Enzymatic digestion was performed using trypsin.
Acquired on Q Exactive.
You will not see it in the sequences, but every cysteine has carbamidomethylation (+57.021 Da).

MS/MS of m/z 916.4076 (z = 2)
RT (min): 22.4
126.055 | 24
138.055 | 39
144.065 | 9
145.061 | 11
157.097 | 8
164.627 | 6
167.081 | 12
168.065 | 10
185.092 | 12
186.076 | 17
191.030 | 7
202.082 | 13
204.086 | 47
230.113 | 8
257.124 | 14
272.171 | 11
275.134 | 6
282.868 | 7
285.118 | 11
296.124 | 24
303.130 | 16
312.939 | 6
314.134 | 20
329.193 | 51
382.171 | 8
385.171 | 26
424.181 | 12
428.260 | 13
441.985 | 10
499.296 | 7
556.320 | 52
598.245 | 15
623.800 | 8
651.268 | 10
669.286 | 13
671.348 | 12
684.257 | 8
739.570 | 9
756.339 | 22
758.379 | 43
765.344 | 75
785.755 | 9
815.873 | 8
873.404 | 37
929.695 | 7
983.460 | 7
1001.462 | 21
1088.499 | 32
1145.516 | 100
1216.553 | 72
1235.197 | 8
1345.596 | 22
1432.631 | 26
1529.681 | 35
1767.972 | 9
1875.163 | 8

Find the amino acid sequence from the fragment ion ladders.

Taking the precursor at m/z 916.4076 with its charge of 2+, we get a neutral mass of 1830.801 Da.

y ladder (C-terminus first), start = water + proton (19.018):
y2 272.171: +253.153 = a gap (could be P + R, in either order)
y3 329.193: +57.022 = G
y4 428.260: +99.067 = V
y5 499.296: +71.036 = A
y6 556.320: +57.024 = G
y7 671.348: +115.028 = D
y8 758.379: +87.031 = S
y9 873.404: +115.025 = D
y10 1001.462: +128.058 = Q
y11 1088.499: +87.037 = S
y12 1145.516: +57.017 = G
y13 1216.553: +71.037 = A
y14 1345.596: +129.043 = E
y15 1432.631: +87.035 = S
y16 1529.681: +97.050 = P
From: last y ion; to: whole peptide (MH+); difference: 302.13 = a gap, left open

From a start of one proton (1.007), the b ions read from the N-terminal end:
b2 145.061: +144.054 = a gap (could be G + S, in either order)
b3 202.082: +57.021 = G
b4 303.130: +101.048 = T

So far the sequence reads [144.054]GTPSEAGSQDSDGAVG[253.153], with masses in place of the unread parts.

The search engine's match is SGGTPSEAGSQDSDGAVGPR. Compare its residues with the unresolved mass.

Gap 144.054 -> SG (144.053)
Gap 253.153 -> PR (253.154)
The whole peptide comes to 1830.798 Da, against 1830.801 measured.

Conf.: 99%
Matched peaks: b(2) = 145.061, int(VG) = 157.097, int(PS-H2O) = 167.081, int(PS) = 185.092, b(3) = 202.082, y(2) = 272.171, a(4) = 275.134, b(4)-H2O = 285.118, int(PSE-H2O) = 296.124, b(4) = 303.130, int(PSE) = 314.134, y(3) = 329.193, b(5)-H2O = 382.171, int(PSEA) = 385.171, y(4) = 428.260, y(5) = 499.296, y(6) = 556.320, b(7)-H2O = 598.245, b(8)-H2O = 669.286, y(7) = 671.348, y(16)-H2O++ = 756.339, y(8) = 758.379, y(16)++ = 765.344, y(17)++ = 815.873, y(9) = 873.404, y(10)-H2O = 983.460, y(10) = 1001.462, y(11) = 1088.499, y(12) = 1145.516, y(13) = 1216.553, y(14) = 1345.596, y(15) = 1432.631, y(16) = 1529.681